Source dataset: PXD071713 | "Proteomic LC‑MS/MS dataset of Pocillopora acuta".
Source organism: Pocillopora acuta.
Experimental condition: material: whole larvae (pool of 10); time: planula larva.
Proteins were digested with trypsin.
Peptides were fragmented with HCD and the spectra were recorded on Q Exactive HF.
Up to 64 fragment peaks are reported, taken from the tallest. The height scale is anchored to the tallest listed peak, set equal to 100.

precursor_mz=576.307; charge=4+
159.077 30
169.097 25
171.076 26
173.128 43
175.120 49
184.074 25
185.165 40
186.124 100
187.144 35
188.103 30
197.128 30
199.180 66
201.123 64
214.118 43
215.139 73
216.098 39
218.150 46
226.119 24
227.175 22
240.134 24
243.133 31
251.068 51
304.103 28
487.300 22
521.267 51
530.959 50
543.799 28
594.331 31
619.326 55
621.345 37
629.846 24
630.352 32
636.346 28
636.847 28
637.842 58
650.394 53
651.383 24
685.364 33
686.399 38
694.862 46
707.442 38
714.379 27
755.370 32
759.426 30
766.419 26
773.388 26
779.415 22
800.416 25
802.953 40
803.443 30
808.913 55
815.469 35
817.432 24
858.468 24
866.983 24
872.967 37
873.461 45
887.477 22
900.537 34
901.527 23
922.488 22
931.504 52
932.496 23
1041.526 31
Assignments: 218.150 y2, 887.477 y8, 543.799 y10²⁺, 594.331 y11²⁺, 637.842 y12²⁺, 694.862 y13²⁺, 808.913 y15²⁺, 872.967 y16²⁺, 216.098 b2, 800.416 b15²⁺, 201.123 y2-NH3, 685.364 y6-H2O, 188.103 a2, 873.461 y16²⁺ iso1
Proposed peptide: NTTLQKDLNSTAQALRAEEAK, firm, 99%
Calculated monoisotopic mass: 2301.1925 Da
Matched intensity: 24%
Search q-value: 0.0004
Precursor neutral mass: 2301.199 Da